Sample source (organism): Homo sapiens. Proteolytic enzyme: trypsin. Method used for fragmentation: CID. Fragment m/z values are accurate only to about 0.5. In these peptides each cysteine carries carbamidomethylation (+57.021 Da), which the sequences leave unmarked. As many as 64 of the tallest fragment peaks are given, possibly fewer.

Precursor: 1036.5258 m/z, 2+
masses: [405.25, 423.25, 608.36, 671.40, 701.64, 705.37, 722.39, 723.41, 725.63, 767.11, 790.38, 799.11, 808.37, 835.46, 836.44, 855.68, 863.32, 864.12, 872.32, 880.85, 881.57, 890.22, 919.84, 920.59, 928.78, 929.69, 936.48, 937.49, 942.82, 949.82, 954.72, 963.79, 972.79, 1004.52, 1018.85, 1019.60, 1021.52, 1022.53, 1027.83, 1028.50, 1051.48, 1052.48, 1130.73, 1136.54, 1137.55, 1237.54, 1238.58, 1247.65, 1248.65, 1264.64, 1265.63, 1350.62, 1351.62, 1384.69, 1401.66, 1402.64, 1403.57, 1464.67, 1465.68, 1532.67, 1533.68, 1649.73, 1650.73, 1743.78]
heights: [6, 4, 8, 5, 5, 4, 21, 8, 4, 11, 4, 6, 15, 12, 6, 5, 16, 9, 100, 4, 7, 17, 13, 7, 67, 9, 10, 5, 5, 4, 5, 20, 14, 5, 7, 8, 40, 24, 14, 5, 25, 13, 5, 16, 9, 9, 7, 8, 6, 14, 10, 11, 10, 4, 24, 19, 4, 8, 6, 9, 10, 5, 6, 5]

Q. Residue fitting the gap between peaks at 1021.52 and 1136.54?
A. Here the gap is 115.02, a match for aspartate (D) with its residue mass of 115.03.

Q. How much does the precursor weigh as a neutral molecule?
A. It comes to 2071.037 Da, via (m/z − 1.00728) × 2.

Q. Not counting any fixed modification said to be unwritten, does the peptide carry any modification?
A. Nope.

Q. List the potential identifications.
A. SELPIMHQDWLNGKEFK (99%)

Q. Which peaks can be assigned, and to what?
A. {"405.25": "y3-H2O", "423.25": "y3", "608.36": "y5", "671.40": "b6", "705.37": "y6-NH3", "722.39": "y6", "723.41": "y6 isotope", "767.11": "y12^2+", "790.38": "b7-H2O", "808.37": "b7", "835.46": "y7", "836.44": "y7 isotope", "872.32": "y14^2+", "928.78": "y15^2+", "936.48": "b8", "937.49": "b8 isotope", "1004.52": "y8-NH3", "1021.52": "y8", "1022.53": "y8 isotope", "1027.83": "prec-H2O^2+", "1051.48": "b9", "1052.48": "b9 isotope", "1136.54": "y9", "1137.55": "y9 isotope", "1237.54": "b10", "1238.58": "b10 isotope", "1247.65": "y10-NH3", "1248.65": "y10-NH3 isotope", "1264.64": "y10", "1265.63": "y10 isotope", "1350.62": "b11", "1351.62": "b11 isotope", "1384.69": "y11-NH3", "1401.66": "y11", "1402.64": "y11 isotope", "1464.67": "b12", "1465.68": "b12 isotope", "1532.67": "y12", "1533.68": "y12 isotope", "1649.73": "b14"}

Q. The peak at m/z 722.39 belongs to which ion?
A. The ion y6 gives the peak at m/z 722.39; it corresponds to the last 6 residues (NGKEFK), charge 1+.

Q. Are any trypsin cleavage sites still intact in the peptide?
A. Yes, 1; the enzyme did not cut after K14.

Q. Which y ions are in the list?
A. y3, y5, y6, y7, y8, y9, y10, y11, y12, y14 and y15.

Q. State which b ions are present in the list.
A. b6, b7, b8, b9, b10, b11, b12 and b14.